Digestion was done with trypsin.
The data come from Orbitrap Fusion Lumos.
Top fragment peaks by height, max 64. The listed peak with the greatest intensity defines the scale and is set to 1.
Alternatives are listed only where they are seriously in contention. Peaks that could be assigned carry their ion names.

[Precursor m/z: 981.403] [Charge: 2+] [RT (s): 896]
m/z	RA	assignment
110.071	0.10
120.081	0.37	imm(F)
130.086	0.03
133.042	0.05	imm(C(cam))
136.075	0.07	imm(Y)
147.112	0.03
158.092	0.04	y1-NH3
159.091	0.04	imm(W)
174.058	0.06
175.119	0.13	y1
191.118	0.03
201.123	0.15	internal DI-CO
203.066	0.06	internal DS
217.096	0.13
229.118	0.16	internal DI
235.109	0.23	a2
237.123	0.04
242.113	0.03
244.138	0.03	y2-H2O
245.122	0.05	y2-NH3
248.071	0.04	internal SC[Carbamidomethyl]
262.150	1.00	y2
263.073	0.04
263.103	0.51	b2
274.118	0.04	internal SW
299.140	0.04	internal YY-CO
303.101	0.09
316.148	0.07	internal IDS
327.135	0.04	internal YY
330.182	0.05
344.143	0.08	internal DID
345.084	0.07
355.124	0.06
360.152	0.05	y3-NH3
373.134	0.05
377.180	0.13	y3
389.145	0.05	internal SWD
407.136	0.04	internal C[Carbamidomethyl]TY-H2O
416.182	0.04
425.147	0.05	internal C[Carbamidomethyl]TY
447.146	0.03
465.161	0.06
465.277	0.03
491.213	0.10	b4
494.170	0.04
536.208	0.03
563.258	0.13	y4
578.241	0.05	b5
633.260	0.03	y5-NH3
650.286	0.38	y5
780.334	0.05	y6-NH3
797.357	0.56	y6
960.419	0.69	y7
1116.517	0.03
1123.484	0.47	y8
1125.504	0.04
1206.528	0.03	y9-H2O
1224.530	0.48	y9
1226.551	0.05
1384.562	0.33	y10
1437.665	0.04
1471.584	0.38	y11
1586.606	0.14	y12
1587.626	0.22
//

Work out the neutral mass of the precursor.
1960.791 Da. Working: subtract the proton mass 1.00728 from the m/z, then multiply by 2.

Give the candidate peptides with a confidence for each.
1. FDIDSC[Carbamidomethyl]TYYFSWDSR (0.99)